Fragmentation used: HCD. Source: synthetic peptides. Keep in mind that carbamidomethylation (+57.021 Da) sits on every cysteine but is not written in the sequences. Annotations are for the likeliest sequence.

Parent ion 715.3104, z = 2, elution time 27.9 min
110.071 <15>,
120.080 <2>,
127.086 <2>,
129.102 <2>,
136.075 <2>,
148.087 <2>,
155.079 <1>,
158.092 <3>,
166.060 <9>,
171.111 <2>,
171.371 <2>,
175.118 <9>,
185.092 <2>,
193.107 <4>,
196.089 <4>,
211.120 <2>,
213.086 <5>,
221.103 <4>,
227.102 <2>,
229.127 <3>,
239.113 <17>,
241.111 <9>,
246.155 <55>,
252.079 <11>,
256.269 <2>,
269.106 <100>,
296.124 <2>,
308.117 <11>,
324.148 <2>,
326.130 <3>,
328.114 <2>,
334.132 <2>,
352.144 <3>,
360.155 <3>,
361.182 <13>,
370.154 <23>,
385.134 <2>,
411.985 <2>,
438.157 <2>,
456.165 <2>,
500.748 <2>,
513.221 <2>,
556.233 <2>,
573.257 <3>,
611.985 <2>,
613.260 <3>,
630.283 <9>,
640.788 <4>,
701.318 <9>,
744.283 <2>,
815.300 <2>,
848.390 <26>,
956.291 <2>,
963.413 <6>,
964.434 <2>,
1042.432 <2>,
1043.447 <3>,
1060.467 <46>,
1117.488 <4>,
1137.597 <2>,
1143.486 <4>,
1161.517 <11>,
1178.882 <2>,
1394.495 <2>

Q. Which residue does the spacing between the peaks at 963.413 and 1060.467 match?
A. A difference of 97.054 is observed; it matches proline (P), residue mass 97.053.

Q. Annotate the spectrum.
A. b(2) (269.106), y(2) (246.155), y(10) (1060.467), y(8) (848.390), b(3) (370.154), internal HT (239.113), H immonium (110.071), y(3) (361.182), y(11) (1161.517), a(2) (241.111), y(6) (630.283), y(1) (175.118), y(7) (701.318), y(9) (963.413), internal PD (213.086), y(12)-18^2 (640.788), internal HT-18 (221.103), y(10)-17 (1043.447), y(5) (573.257), b(3)-18 (352.144), y(6)-17 (613.260), y(1)-17 (158.092), internal PDF (360.155), y(2)-17 (229.127), internal GPDD (385.134), internal PDD (328.114), internal PD-28 (185.092), internal HT-28 (211.120), F immonium (120.080), internal GP-28 (127.086), y(5)-17 (556.233), internal GP (155.079)

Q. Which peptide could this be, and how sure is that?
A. MHTPDFAGPDDAR
Certainty: 0.99

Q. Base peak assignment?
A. The signal at m/z 269.106 is annotated b(2): the first 2 residues (MH), charge 1+.

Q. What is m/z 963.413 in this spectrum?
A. m/z 963.413 = y(9); the last 9 residues (DFAGPDDAR), charge 1+.

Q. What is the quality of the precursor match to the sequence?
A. The theoretical value, m/z 715.3119, yields a relative error of -2.1 ppm.

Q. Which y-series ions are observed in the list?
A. y1, y2, y3, y5, y6, y7, y8, y9, y10 and y11.